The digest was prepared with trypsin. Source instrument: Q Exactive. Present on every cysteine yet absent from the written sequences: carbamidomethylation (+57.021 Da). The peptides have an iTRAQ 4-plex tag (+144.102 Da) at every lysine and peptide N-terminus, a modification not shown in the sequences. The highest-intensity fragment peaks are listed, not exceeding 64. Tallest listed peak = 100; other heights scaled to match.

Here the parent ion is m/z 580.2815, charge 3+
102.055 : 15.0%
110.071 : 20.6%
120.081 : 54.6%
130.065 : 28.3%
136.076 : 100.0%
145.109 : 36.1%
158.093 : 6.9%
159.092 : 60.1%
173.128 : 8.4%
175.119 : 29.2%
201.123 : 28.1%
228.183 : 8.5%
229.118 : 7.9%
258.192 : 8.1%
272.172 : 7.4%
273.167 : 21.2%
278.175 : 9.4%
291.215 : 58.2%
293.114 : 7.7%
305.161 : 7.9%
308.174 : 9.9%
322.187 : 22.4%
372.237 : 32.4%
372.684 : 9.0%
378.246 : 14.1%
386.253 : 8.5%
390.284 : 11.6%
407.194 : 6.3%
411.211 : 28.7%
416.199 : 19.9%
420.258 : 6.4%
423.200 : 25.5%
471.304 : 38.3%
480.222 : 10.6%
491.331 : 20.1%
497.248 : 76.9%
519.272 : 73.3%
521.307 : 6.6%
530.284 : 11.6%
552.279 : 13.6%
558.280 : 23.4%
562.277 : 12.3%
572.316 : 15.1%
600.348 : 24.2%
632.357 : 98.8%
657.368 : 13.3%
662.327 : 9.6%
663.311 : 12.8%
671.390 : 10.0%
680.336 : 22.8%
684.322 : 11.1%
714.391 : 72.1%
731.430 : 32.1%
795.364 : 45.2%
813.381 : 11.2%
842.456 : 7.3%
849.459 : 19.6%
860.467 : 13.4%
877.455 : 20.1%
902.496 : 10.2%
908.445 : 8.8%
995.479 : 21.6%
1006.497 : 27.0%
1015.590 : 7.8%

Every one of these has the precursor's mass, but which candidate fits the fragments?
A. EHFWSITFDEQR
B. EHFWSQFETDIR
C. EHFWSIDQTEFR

Option C: EHFWSIDQTEFR.

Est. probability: 0.99
Ion assignments: 102.06 = immonium E, 110.07 = immonium H, 120.08 = immonium F, 145.11 = cleaved tag, 158.09 = y1-17, 159.09 = immonium W, 175.12 = y1, 305.16 = y2-17, 322.19 = y2, 372.68 = b4(2+), 407.19 = b5-18(2+), 411.21 = b2, 416.20 = b5(2+), 530.28 = a3, 552.28 = y4, 558.28 = b3, 662.33 = y5-18, 663.31 = y5-17, 680.34 = y5, 795.36 = y6, 813.38 = b5-18, 908.45 = y7, 995.48 = y8